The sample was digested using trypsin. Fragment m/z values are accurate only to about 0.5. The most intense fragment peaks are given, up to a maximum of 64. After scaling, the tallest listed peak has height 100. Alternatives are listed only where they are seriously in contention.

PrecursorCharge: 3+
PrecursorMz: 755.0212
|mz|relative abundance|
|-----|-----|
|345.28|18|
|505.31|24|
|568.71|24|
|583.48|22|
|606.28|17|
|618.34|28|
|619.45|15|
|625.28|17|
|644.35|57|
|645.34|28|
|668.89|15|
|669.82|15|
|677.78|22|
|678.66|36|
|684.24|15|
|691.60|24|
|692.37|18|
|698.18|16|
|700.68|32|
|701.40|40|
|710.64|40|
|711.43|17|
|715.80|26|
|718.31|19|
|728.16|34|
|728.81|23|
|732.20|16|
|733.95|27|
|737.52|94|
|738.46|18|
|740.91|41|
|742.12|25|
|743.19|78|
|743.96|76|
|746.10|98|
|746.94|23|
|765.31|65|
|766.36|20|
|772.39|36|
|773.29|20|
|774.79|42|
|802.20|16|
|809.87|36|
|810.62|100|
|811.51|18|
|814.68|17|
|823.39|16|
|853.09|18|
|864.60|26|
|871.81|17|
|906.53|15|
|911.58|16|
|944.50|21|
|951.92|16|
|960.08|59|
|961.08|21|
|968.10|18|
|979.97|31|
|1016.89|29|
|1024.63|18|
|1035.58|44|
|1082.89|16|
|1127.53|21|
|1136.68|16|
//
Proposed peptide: VDNNTVEHAFTGNVM[+15.9949]IDATAK
P(correct): 90%
Other candidates: -
Elemental formula: C95H151N27O35S | Share of listed intensity explained: 23% | Cleavages seen: 9 of 20 | Measured neutral mass: 2262.042 Da | Stretches of unproven order: D2-N3, N4-E7, H8-F10, G12-N13, D17-K21
Peak labels:
| m/z | ion |
|---|---|
| 505.31 | y5 |
| 618.34 | y6 |
| 765.31 | y7 |
| 864.60 | y8 |
| 1035.58 | y10 |
| 1136.68 | y11 |
| 568.71 | y11++ |
| 968.10 | y18++ |
| 1082.89 | y20++ |
| 772.39 | b7 |
| 1127.53 | b10 |
| 700.68 | b13++ |
| 823.39 | b15++ |
| 625.28 | b6-H2O |
| 619.45 | y6 isotope |
| 766.36 | y7 isotope |
| 773.29 | b7 isotope |